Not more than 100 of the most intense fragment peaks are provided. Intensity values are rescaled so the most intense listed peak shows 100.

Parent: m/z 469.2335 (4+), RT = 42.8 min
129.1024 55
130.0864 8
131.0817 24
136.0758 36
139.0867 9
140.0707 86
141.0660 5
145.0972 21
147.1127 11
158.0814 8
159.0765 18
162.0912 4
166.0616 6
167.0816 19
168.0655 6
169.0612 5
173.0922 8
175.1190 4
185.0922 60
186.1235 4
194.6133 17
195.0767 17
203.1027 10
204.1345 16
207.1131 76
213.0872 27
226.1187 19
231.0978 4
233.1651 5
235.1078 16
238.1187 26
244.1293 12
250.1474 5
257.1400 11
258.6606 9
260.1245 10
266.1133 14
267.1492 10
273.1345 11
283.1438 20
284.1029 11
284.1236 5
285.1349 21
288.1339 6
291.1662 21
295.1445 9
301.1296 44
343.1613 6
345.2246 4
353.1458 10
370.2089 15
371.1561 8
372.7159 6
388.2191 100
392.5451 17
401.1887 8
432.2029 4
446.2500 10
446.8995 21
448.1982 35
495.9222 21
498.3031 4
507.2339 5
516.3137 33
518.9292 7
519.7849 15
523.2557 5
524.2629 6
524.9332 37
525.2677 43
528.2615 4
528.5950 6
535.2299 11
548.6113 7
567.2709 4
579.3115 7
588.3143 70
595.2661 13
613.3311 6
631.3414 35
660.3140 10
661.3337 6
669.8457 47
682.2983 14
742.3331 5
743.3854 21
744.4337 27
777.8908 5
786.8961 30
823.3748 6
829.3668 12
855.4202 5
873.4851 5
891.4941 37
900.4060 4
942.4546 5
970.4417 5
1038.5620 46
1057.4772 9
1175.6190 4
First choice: ETASFYHFFLDKPSGK (prob. 99%)
Mods: none; Chemical formula: C89H124N20O25; Calculated monoisotopic mass: 1872.9046 Da; Explained intensity: 77%; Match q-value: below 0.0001; Organism: Cupriavidus necator; Observed mass: 1872.905 Da
Identified fragments: 388.22 = y4; 207.11 = internal SF-CO; 588.31 = y10++; 185.09 = internal PS; 129.10 = y1-H2O; 669.85 = y11++; 1038.56 = y9; 301.13 = internal YH; 525.27 = y13+++ 13C; 524.93 = y13+++; 891.49 = y8; 136.08 = immonium Y; 631.34 = y6; 448.20 = internal FYH; 516.31 = y5; 786.90 = y13++; 213.09 = b2-H2O; 131.08 = internal AS-CO; 446.90 = y11+++; 743.39 = y12++; 145.10 = internal TA-CO; 495.92 = y12+++; 285.13 = internal HF; 291.17 = y3; 167.08 = internal PS-H2O; 159.08 = internal AS; 392.55 = y10+++; 194.61 = y4++; 235.11 = internal SF; 204.13 = y2; 370.21 = y4-H2O; 519.78 = y9++; 595.27 = internal FYHF; 244.13 = internal DK; 257.14 = internal HF-CO; 273.13 = internal YH-CO; 535.23 = internal SFYH; 147.11 = y1; 203.10 = a2; 267.15 = internal FF-CO; 446.25 = y8++; 260.12 = internal TAS; 258.66 = y5++; 295.14 = internal FF; 130.09 = y1-NH3; 371.16 = b4-H2O; 173.09 = internal TA; 548.61 = y14+++; 579.31 = y10-H2O++; 661.33 = y11-NH3++; 372.72 = y7++; 613.33 = y6-H2O; 873.49 = y8-H2O; 250.15 = y5-NH3++; 141.07 = internal AS-H2O; 284.12 = b3-H2O; 777.89 = y13-H2O++; 523.26 = internal FFLD; 231.10 = b2; 186.12 = y2-H2O; 432.20 = internal HFF; 1175.62 = y10; 498.30 = y5-H2O

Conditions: Sample origin: Cupriavidus necator H16. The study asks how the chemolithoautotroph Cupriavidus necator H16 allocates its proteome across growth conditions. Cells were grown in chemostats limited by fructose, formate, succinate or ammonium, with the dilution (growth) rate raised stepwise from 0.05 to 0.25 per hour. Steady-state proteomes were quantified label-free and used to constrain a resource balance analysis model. Sample details: strain: H16 (DSM 428); genome: GCA_000009285.2; material: whole cells; setting: chemostat steady state; medium: minimal medium, ammonium limitation (fructose carbon source); dilution rate: 0.25 per hour. The protease here was trypsin. Recorded with HCD fragmentation (instrument: Q Exactive HF).